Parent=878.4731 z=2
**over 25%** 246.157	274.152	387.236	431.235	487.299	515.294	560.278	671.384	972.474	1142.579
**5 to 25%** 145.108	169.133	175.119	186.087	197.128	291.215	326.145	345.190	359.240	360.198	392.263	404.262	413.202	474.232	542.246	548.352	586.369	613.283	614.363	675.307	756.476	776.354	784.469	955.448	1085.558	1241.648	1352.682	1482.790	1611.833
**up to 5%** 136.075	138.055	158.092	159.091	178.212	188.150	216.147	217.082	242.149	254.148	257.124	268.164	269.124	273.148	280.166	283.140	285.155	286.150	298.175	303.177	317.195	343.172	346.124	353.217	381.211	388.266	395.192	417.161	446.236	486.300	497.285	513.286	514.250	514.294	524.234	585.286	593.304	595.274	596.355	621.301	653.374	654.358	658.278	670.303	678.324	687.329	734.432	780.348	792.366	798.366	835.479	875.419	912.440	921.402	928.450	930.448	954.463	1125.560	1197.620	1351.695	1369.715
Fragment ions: 175.119 is y1+ +R | 303.177 is y2+ +Q | 360.198 is y3+ +G | 431.235 is y4+ +A | 560.278 is y5+ +E | 675.307 is y6+ +D | 776.354 is y7+ +T | 875.419 is y8+ +V | 972.474 is y9+ +P | 1085.558 is y10+ +I | 1142.579 is y11+ +G | 1241.648 is y12+ +V | 1369.715 is y13+ +Q | 1482.790 is y14+ +L | 274.152 is b1+ +[+144.1021]-E | 387.236 is b2+ +L | 515.294 is b3+ +Q | 614.363 is b4+ +V | 671.384 is b5+ +G | 784.469 is b6+ +I | 158.092 is y1-NH3+ | 286.150 is y2-NH3+ | 343.172 is y3-NH3+ | 658.278 is y6-NH3+ | 954.463 is y9-H2O+ | 955.448 is y9-NH3+ | 1125.560 is y11-NH3+ | 1351.695 is y13-H2O+ | 1352.682 is y13-NH3+ | 497.285 is b3-H2O+ | 596.355 is b4-H2O+ | 653.374 is b5-H2O+ | 654.358 is b5-NH3+ | 246.157 is a1+ | 359.240 is a2+ | 487.299 is a3+ | 586.369 is a4+ | 756.476 is a6+ | 169.133 is int(PV-CO) | 186.087 is int(GQ) | 197.128 is int(PV) | 217.082 is int(TD) | 242.149 is int(LQ) | 257.124 is int(AGQ) | 268.164 is int(GIP) | 280.166 is int(PVT-H2O) | 285.155 is int(QVG) | 298.175 is int(PVT) | 346.124 is int(TDE) | 413.202 is int(PVTD) | 417.161 is int(TDEA) | 542.246 is int(PVTDE) | 613.283 is int(PVTDEA) | 145.108 is whole tag
Match: [+144.1021]-ELQVGIPVTDEAGQR
Probability: 99%
Modifications: an iTRAQ 4-plex tag on the N-terminus
Chemical formula: C72[13C]3H126N21[15N]O26
Monoisotopic mass: 1754.9285 Da
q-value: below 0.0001
Residues the ladder does not order: none

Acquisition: The sample under study is from Mus musculus. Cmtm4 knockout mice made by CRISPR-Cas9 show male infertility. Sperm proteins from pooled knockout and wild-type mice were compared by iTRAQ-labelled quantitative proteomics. Conditions of this sample: material: sperm; itraq mix: Cmtm4 knockout and wild type. Enzymatic digestion was performed using trypsin. The experiment used Q Exactive as its mass spectrometer.